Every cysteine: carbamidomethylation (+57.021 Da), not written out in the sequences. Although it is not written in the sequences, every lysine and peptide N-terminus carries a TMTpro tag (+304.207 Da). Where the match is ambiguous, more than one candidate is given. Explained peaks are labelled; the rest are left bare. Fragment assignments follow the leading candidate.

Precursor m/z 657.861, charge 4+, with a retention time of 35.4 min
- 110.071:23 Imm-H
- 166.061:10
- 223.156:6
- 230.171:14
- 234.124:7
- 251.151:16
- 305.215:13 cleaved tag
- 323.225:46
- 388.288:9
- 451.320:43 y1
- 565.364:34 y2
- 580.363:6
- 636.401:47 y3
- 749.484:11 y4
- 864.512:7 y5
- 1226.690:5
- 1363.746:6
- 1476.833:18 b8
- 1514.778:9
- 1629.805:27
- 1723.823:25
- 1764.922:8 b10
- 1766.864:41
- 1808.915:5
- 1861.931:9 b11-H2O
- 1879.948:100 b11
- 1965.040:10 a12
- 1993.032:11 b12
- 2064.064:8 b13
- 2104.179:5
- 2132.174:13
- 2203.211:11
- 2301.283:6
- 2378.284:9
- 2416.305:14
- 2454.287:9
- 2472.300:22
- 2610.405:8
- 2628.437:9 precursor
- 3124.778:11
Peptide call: IHDTTGKDCQDIANK
Confidence: 90%
Calculated mass: 2627.4159 Da | Bonds covered: 6 of 14 | From protein: Fibrinogen gamma chain (Fgg, P02680) | Measured neutral mass: 2627.415 Da

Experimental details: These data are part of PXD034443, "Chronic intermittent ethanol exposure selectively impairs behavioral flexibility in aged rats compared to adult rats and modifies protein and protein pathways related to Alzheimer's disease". The sample was sourced from Rattus norvegicus. Sample conditions: material: hippocampus; time: young adult (8 weeks old at start); tmt mix: ethanol gavage and water gavage rats; fraction: 3. Digestion protease: trypsin. Acquired on Q Exactive HF.